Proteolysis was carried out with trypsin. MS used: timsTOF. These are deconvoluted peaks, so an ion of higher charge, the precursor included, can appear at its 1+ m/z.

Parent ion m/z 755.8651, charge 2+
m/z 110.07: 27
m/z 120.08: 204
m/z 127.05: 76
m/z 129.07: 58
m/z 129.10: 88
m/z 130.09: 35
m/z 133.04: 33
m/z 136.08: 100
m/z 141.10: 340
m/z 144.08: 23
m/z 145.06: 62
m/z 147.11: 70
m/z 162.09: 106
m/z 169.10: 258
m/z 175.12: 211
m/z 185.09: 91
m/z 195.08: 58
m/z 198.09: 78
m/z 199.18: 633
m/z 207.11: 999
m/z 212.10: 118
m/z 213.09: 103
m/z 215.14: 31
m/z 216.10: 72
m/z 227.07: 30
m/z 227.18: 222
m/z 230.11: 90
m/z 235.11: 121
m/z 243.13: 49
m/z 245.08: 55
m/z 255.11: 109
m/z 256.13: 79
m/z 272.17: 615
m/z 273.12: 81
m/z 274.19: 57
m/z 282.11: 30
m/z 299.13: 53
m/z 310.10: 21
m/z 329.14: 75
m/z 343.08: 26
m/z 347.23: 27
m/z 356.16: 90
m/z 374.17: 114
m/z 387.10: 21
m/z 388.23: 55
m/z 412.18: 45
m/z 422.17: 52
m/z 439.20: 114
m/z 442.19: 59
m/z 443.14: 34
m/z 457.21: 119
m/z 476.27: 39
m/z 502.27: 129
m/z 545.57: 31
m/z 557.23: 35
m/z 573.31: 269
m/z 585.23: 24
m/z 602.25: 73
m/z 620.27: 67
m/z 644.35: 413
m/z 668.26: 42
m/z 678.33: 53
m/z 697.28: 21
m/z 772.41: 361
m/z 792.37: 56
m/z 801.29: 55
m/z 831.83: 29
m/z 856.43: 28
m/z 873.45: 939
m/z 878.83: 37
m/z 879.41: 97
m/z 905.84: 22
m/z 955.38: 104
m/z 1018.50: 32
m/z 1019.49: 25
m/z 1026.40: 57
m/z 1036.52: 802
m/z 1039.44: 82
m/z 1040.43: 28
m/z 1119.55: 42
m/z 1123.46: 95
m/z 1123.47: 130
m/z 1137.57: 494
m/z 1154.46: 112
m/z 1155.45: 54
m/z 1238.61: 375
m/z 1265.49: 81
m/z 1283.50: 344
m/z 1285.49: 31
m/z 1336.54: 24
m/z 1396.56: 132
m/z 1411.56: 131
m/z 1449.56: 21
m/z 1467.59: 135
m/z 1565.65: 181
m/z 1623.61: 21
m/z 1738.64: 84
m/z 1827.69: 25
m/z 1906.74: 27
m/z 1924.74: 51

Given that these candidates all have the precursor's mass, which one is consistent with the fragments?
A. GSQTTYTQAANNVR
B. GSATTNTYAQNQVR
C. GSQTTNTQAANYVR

The peptide is GSQTTYTQAANNVR (A). Count the b and y ions that match: 14 for A, 5 for B and 8 for C.

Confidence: very high, 99%
Assignments:
127.05  b2-18
136.08  Y immonium
145.06  b2
175.12  y1
255.11  b3-18
273.12  b3
274.19  y2
356.16  b4-18
374.17  b4
388.23  y3
457.21  b5-18
502.27  y4
573.31  y5
620.27  b6-18
644.35  y6
772.41  y7
856.43  y8-17
873.45  y8
1018.50  y9-18
1019.49  y9-17
1036.52  y9
1119.55  y10-18
1137.57  y10
1238.61  y11